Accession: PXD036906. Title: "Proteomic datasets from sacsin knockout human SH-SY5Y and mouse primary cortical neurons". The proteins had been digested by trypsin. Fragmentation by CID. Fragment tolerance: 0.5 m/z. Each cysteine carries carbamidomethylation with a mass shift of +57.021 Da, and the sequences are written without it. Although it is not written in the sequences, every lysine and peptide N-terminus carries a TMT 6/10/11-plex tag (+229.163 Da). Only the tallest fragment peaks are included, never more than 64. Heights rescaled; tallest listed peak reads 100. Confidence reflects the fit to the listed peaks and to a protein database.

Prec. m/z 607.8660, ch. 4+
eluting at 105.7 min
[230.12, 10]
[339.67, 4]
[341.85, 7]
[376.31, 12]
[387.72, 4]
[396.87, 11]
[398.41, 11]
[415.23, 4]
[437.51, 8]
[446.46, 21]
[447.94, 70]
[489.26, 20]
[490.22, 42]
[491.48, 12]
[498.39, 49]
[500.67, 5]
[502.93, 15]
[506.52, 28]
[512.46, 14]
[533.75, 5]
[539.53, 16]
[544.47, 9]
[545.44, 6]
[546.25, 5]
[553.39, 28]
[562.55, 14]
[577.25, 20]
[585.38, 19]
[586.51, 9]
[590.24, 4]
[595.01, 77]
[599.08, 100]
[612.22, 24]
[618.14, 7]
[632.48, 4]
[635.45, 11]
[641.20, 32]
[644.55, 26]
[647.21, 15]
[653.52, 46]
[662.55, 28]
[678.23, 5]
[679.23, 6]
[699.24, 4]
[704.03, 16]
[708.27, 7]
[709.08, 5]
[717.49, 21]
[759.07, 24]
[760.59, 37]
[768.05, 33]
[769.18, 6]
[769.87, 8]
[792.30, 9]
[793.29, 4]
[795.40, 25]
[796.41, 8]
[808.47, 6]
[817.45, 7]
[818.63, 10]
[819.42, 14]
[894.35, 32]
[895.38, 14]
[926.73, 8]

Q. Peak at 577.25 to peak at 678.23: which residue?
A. The gap equals 100.98 and corresponds to threonine (T), which has a residue mass of 101.05.

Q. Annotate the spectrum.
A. 447.94: b6++ | 498.39: b7++ | 653.52: y10++ | 490.22: y2 | 760.59: b12-H2O++ | 768.05: y12++ | 662.55: b10++ | 795.40: b5 | 717.49: y11++ | 577.25: y3 | 585.38: b3 | 704.03: b11-H2O++ | 502.93: y7++ | 819.42: b13++ | 376.31: y1 | 396.87: y5++ | 792.30: y5 | 586.51: b3 iso1 | 796.41: b5 iso1 | 817.45: y13++ | 708.27: y11-H2O++ | 808.47: y13-H2O++ | 678.23: y4 | 339.67: y4++ | 793.29: y5 iso1

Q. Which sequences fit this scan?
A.
* LLEPLVTQVTTLVNTSNK	90%
* LLEPLVTQVTTLVNTNSK	5%

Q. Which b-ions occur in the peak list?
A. b3, b5, b6, b7, b10 and b13.

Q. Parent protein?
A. Catenin alpha-2 (Ctnna2, Q61301), residues 27 to 44.